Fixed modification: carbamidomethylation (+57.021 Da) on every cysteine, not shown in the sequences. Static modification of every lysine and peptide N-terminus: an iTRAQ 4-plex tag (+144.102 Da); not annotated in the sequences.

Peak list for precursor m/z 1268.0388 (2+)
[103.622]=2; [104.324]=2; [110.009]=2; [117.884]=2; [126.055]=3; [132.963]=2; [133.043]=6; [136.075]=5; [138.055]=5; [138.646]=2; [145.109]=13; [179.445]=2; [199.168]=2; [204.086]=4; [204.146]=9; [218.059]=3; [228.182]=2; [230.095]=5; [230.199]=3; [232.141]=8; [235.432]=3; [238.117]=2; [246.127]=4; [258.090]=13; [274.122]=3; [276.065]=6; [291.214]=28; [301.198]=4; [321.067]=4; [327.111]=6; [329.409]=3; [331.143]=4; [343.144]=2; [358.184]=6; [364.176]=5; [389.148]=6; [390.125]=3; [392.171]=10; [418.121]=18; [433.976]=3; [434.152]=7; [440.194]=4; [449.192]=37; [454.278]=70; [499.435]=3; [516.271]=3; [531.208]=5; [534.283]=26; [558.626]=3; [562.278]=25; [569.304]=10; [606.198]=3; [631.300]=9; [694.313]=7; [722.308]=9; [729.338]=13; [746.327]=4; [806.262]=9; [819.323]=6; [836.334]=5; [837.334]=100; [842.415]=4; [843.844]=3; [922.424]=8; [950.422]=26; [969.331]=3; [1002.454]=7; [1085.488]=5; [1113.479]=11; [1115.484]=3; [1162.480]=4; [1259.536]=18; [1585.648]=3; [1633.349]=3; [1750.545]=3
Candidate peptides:
1) SCGLCDLYYPCCLCDYK (prob. 0.99)
Mods: only the fixed ones
Formula: C102[13C]6H163N25[15N]2O33S5
Monoisotopic mass: 2534.0652 Da
Intensity explained: 83%
Backbone bonds with an ion: 16 of 16
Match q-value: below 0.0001
Measured neutral mass: 2534.063 Da
Order taken from the database: none
Assignments:
imm. C(cam): 133.043
imm. Y: 136.075
cleaved tag: 145.109
a1: 204.146
int. CG: 218.059
int. PC-CO: 230.095
b1: 232.141
int. LC-CO: 246.127
int. PC: 258.090
int. LC: 274.122
int. CD: 276.065
y1: 291.214
int. CC: 321.067
int. CGL: 331.143
a2: 364.176
int. LCD: 389.148
b2: 392.171
int. PCC: 418.121
int. CCL: 434.152
b3: 449.192
y2: 454.278
int. PCCL: 531.208
a4: 534.283
b4: 562.278
y3: 569.304
a5: 694.313
b5: 722.308
y4: 729.338
int. PCCLCD: 806.262
b6-H2O: 819.323
b6: 837.334
y5: 842.415
a7: 922.424
b7: 950.422
y6: 1002.454
a8: 1085.488
b8: 1113.479
y7: 1162.480
y8: 1259.536
y10: 1585.648

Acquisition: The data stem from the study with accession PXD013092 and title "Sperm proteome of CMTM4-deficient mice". Taxonomy: Mus musculus. Sample details: material: sperm; itraq mix: Cmtm4 knockout and wild type. Protein digestion was performed with trypsin. MS instrument: Q Exactive.